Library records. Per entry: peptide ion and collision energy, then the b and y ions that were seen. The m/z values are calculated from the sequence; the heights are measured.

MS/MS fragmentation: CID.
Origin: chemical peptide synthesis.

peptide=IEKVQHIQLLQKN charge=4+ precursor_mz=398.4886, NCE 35
133.061 10 y1
195.111 10 y3^2
243.134 70 b2
251.653 40 y4^2
261.156 40 y2
283.504 10 b7^3
299.682 10 b5^2
308.195 20 y5^2
326.191 250 b8^3
363.885 120 b9^3
368.211 60 b6^2
371.229 150 b3
372.224 230 y6^2
374.552 10 y9^3
389.214 470 y3
424.753 60 b7^2
428.766 30 y7^2
444.266 20 b11^3
450.273 70 y11^3
488.782 539 b8^2
493.288 500 y12^3
497.296 230 y8^2
502.298 140 y4
545.324 999 b9^2
598.356 30 b5
601.866 70 b10^2
610.859 20 y10^2
615.382 90 y5
665.896 70 b11^2
848.499 20 b7

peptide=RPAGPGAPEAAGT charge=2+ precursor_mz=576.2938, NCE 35
248.124 10 y3
254.161 40 b2
319.161 20 y4
325.198 40 b3
352.696 20 b8^2
382.220 30 b4
417.217 10 b9^2
448.204 20 y5
452.735 210 b10^2
479.272 60 b5
488.254 999 b11^2
516.765 829 b12^2
536.294 80 b6
545.257 500 y6
607.331 440 b7
616.294 10 y7
673.315 10 y8
704.384 20 b8
770.368 40 y9
827.389 40 y10
833.426 110 b9
898.427 40 y11
904.464 210 b10
975.501 190 b11
995.479 20 y12
1032.522 20 b12

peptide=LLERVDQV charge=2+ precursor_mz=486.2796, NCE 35
227.175 309 b2
246.145 95 y2
256.663 12 b4^2
356.218 36 b3
361.172 83 y3
363.711 83 b6^2
373.196 36 y6^2
427.740 999 b7^2
429.738 59 y7^2
460.240 48 y4
512.319 107 b4
611.388 214 b5
616.341 83 y5
726.414 274 b6
745.384 820 y6
854.473 309 b7
858.468 59 y7

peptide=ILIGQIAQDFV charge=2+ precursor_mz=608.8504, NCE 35
227.175 93 b2
265.155 129 y2
340.259 111 b3
380.182 185 y3
397.281 74 b4
508.240 444 y4
525.340 740 b5
579.277 907 y5
638.424 999 b6
692.361 500 y6
709.461 352 b7
820.420 74 y7
837.519 592 b8
877.441 259 y8
952.546 907 b9
990.525 18 y9
1099.615 444 b10
1103.609 18 y10

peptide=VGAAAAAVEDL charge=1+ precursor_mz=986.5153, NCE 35
370.208 50 b5
376.171 10 y3
441.246 210 b6
475.240 10 y4
512.283 599 b7
546.277 30 y5
611.351 819 b8
617.314 110 y6
688.351 70 y7
740.394 659 b9
759.388 50 y8
830.425 30 y9
855.421 999 b10
887.447 10 y10

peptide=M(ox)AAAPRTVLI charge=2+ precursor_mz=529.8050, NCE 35
219.080 250 b2
245.186 160 y2
290.117 240 b3
344.254 10 y3
358.181 10 b7^2
361.154 260 b4
407.716 300 b8^2
456.287 20 y9^2
464.258 999 b9^2
601.403 10 y5
614.308 10 b6
698.456 679 y6
715.356 20 b7
769.493 400 y7
814.424 390 b8
840.530 280 y8
911.567 20 y9
927.508 150 b9

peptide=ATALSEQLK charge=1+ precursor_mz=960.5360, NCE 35
357.213 70 b4
388.255 290 y3
517.298 325 y4
573.288 325 b6
604.330 999 y5
701.346 779 b7
717.414 500 y6
788.451 674 y7
814.430 941 b8
889.499 221 y8

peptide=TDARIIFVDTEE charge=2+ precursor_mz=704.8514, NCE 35
217.082 20 b2
277.103 100 y2
288.119 10 b3
378.151 60 y3
409.232 30 b7^2
444.220 30 b4
493.178 450 y4
516.280 30 b9^2
557.304 150 b5
561.295 20 y9^2
566.803 140 b10^2
592.246 360 y5
596.814 80 y10^2
631.325 889 b11^2
654.328 110 y11^2
670.388 549 b6
739.314 330 y6
817.457 260 b7
852.399 90 y7
916.525 999 b8
965.483 60 y8
1031.552 140 b9
1132.600 140 b10
1192.621 20 y10
1261.642 80 b11

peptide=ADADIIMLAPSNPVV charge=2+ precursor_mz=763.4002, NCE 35
314.207 20 y3
486.219 40 b5
515.282 20 y5
599.304 140 b6
612.335 979 y6
683.372 929 y7
730.344 100 b7
796.456 70 y8
843.428 909 b8
914.465 999 b9
927.497 190 y9
1011.518 20 b10
1040.581 50 y10
1098.550 20 b11
1153.665 10 y11
1212.593 30 b12